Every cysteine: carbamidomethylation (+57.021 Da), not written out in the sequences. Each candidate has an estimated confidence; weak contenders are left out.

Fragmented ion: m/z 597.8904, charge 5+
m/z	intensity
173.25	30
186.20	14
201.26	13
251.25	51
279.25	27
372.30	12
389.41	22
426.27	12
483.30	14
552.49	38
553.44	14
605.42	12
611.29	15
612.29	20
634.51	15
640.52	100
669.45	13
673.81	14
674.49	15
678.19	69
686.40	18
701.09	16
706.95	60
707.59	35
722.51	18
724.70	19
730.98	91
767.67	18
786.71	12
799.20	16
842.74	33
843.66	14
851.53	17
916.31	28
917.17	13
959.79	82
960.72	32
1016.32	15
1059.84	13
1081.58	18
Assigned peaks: a2 at 251.25, b2 at 279.25, y3-NH3 at 372.30, y3 at 389.41, b3 at 426.27, b4 at 483.30, y4 at 552.49, y4 iso1 at 553.44, y15^3 at 611.29, b5 at 612.29, b6 at 669.45, b13-H2O^2 at 686.40, y18^3 at 706.95, y6 at 722.51, y13^2 at 799.20, y14^2 at 842.74, y7 at 851.53, y15^2 at 916.31, y16^2 at 959.79, y17^2 at 1016.32, y18^2 at 1059.84, y9 at 1081.58
Call: MFFGEGQASLSFSHLHKDDEGLYTLR
Match probability: 99%
Source protein: Myomesin-2 (MYOM2, P54296)
Order not fixed by the main ion series: M1-F2, Q7-A8, H14-K17, G21-L22, T24-R26

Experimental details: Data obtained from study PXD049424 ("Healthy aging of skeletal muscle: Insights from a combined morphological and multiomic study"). organism=Homo sapiens. Conditions of this sample: material: skeletal muscle biopsy; clinical group: healthy (no neuromuscular disorder); extract: whole tissue protein lysate, tryptic digest. Enzyme used for proteolysis: trypsin. Acquisition details: instrument Orbitrap Fusion Lumos, fragmentation HCD. MS2 resolution: low (0.5 m/z tolerance).